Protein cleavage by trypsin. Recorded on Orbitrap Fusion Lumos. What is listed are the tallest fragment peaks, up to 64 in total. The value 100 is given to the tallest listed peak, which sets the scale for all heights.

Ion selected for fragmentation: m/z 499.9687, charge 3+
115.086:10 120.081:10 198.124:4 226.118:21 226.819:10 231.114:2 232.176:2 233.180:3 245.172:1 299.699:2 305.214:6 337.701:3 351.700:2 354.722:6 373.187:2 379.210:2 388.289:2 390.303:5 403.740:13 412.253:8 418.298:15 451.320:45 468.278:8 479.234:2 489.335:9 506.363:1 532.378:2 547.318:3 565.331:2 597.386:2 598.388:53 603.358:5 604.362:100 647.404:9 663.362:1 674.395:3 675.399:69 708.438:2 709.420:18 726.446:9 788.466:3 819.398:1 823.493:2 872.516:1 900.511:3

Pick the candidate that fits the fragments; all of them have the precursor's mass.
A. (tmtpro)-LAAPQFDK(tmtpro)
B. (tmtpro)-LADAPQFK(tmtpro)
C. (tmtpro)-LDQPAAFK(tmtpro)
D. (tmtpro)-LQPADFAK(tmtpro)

Best fit: B

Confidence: 99%
Interpreted peaks: 120.081 (F immonium), 198.124 (internal PQ-CO), 226.118 (internal PQ), 299.699 (y2++), 305.214 (tag ion), 373.187 (internal PQF), 390.303 (a1), 403.740 (y4-NH3++), 412.253 (y4++), 418.298 (b1), 451.320 (y1), 489.335 (b2), 598.388 (y2), 604.362 (b3), 647.404 (a4), 675.399 (b4), 708.438 (y3-H2O), 709.420 (y3-NH3), 726.446 (y3), 823.493 (y4), 872.516 (a6), 900.511 (b6)